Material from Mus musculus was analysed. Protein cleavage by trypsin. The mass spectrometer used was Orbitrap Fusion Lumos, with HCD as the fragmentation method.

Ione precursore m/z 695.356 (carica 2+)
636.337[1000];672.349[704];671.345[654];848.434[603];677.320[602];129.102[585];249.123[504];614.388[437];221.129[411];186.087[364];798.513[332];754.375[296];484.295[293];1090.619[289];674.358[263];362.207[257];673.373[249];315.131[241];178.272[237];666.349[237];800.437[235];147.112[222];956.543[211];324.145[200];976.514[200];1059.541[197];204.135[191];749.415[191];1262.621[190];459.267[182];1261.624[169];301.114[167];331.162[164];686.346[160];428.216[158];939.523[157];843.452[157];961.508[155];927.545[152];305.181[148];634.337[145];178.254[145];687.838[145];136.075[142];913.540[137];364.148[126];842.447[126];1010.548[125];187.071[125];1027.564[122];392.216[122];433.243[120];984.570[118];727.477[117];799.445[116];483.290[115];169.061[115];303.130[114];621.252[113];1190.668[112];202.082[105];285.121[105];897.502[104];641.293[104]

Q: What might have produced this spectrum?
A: KSDYFIPFSTGK
Confidence: firm

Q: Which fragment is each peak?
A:
y(6) 636.34
y(1)-18 129.10
b(6) 754.38
y(1) 147.11
y(9) 1059.54
y(2) 204.14
y(7) 749.42
y(11) 13C 1262.62
y(11) 1261.62
b(3) 331.16
parent-18^2 686.35
y(3) 305.18
immonium Y 136.08
y(4) 392.22
b(5) 641.29